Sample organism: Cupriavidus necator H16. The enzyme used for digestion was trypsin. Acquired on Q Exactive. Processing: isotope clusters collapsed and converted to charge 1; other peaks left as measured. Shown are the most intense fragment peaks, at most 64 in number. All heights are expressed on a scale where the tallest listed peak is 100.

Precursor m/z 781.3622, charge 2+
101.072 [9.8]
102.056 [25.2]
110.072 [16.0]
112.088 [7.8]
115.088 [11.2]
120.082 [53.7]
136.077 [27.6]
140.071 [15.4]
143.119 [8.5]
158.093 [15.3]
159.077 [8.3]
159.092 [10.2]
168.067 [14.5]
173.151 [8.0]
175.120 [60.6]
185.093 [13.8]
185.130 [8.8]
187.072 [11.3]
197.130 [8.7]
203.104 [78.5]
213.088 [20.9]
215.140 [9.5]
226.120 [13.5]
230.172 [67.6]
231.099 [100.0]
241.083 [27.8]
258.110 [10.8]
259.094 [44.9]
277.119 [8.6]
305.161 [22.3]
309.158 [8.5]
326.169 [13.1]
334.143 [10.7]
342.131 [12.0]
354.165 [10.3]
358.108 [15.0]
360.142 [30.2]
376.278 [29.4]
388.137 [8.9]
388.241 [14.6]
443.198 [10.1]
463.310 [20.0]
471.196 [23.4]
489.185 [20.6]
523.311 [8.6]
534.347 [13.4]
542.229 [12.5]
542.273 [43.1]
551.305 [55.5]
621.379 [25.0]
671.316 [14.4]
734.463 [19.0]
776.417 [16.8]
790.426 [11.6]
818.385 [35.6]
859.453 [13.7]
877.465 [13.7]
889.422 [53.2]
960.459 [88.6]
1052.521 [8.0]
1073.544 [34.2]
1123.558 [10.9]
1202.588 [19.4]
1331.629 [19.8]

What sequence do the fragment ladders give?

The precursor ion (m/z 781.3622, charge 2+) has a neutral mass of 1560.710 Da.

y ladder (C-terminus first), start = water + proton (19.018):
y1 175.120: +156.102 = R
y 542.273: +367.153 = a stretch that the mass alone does not identify
y 671.316: +129.043 = E
y 818.385: +147.069 = F
y 889.422: +71.037 = A
y 960.459: +71.037 = A
y 1073.544: +113.085 = L/I
y 1202.588: +129.044 = E
y 1331.629: +129.041 = E
Last y -> MH+ (whole peptide): 230.09 = maybe E + T; order not shown

The b-ion series, read from the N-terminus, with a start of 1.007 (one proton):
b2 231.099: +230.092 = maybe E + T, or M + V; order not shown
b3 360.142: +129.043 = E
b4 489.185: +129.043 = E

Partial sequence: [gap 230.092]EELAAFE[gap 367.153]R. Mass does not tell L from I, so L stands for either.

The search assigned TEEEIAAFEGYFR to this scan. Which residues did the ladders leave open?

- TE: calculated 230.090, observed 230.092
- GYF: calculated 367.153, observed 367.153
Whole peptide: calculated 1560.710 Da, measured 1560.710.

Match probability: 99%
Ion assignments: 102.056 [imm. E], 112.088 [imm. R-NH3], 120.082 [imm. F], 136.077 [imm. Y], 158.093 [y1-NH3+], 159.077 [internal EG-CO], 175.120 [y1+], 185.130 [internal IA], 187.072 [internal EG], 203.104 [a2+], 213.088 [b2-H2O+], 231.099 [b2+], 241.083 [internal EE-H2O], 259.094 [internal EE], 277.119 [internal FE], 305.161 [y2-NH3+], 334.143 [internal FEG], 342.131 [b3-H2O+], 360.142 [b3+], 388.137 [internal EEE], 489.185 [b4+], 542.273 [y4+], 671.316 [y5+], 818.385 [y6+], 889.422 [y7+], 960.459 [y8+], 1073.544 [y9+], 1202.588 [y10+], 1331.629 [y11+]